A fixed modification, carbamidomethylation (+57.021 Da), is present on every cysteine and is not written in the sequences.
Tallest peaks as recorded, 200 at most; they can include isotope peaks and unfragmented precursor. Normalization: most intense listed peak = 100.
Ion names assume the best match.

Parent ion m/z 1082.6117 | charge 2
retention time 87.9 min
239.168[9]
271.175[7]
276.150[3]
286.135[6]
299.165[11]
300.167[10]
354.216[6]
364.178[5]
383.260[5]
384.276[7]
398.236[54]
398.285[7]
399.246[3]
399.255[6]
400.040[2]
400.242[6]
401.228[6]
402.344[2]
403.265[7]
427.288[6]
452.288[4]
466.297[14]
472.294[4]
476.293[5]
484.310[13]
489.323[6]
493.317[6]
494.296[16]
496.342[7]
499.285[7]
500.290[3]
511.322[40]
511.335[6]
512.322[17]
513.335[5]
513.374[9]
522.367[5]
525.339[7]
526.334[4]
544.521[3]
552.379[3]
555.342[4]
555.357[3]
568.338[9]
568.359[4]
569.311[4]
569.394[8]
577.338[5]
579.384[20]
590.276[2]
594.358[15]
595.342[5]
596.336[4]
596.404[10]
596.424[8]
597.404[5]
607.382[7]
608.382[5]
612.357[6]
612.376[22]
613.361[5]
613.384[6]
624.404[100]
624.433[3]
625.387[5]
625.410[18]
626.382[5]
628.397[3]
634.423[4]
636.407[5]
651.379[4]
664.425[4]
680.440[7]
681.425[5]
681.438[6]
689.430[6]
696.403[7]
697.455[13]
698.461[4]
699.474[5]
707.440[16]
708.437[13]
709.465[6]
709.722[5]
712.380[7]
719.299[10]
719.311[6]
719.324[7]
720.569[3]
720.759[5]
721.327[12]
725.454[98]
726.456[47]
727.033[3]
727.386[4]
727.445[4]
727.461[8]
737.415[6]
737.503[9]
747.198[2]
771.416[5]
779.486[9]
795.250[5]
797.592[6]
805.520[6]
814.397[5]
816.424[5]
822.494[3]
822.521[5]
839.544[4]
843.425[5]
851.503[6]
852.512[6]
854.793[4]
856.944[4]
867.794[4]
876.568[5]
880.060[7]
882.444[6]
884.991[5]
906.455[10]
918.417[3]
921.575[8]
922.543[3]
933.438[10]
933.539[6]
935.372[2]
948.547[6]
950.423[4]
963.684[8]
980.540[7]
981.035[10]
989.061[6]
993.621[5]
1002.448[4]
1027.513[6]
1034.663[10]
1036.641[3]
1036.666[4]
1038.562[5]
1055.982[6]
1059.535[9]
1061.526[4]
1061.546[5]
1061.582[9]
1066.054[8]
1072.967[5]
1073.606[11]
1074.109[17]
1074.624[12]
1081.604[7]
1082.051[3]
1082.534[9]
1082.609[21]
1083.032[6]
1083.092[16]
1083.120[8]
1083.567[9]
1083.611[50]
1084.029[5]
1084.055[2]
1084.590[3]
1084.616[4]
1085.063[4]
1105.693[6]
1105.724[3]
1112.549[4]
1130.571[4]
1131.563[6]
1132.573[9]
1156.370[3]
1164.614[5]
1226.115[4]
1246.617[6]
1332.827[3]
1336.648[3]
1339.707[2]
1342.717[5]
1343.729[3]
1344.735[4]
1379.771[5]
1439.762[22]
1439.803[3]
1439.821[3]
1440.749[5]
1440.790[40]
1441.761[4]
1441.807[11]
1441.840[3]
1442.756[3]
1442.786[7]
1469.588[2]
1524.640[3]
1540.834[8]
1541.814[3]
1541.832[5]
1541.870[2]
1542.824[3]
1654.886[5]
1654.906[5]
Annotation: 271.175: a3; 276.150: y2; 398.236: b4; 427.288: internal-VLLT; 493.317: b5-H2O; 494.296: b5-NH3; 511.322: b5; 512.322: b5 isotope; 590.276: y5; 607.382: b6-NH3; 608.382: b6-NH3 isotope; 624.404: b6; 625.410: b6 isotope; 697.455: a7; 698.461: a7 isotope; 707.440: b7-H2O; 708.437: b7-H2O isotope; 719.324: y6; 725.454: b7; 726.456: b7 isotope; 814.397: y7-H2O; 822.494: b8; 921.575: b9; 933.539: y17++; 989.061: y18-NH3++; 1034.663: b10; 1059.535: y9; 1073.606: prec-H2O++; 1074.109: prec-NH3++; 1082.609: prec++; 1105.693: b11; 1112.549: y10-H2O; 1130.571: y10; 1332.827: b13; 1342.717: y12; 1343.729: y12 isotope; 1344.735: y12 2nd isotope; 1439.762: y13; 1540.834: y14; 1541.832: y14 isotope; 1542.824: y14 2nd isotope
Candidate: GLQVLLTPVLANILEADQEK
Certainty: 90%
Runners-up: -
Modified residues: none
Formula: C97H166N24O31
Calculated mass: 2163.2151 Da
Precursor error: -2.9 ppm
Matched intensity: 39%
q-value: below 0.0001
From protein: Serine/threonine-protein kinase TBK1 (TBK1, Q9UHD2)
Protein's organism: Homo sapiens
Measured neutral mass: 2163.209 Da
Residues the ladder does not order: G1-Q3, N12-I13, A16-Q18, E19-K20

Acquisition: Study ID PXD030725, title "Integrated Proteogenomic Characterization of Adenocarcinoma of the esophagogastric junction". The specimen is from Homo sapiens. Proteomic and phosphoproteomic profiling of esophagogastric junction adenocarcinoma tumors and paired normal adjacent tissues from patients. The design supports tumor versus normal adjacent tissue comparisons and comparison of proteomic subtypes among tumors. Experimental condition: material: esophagogastric junction tissue. The proteins underwent trypsin digestion. Run on autoflex.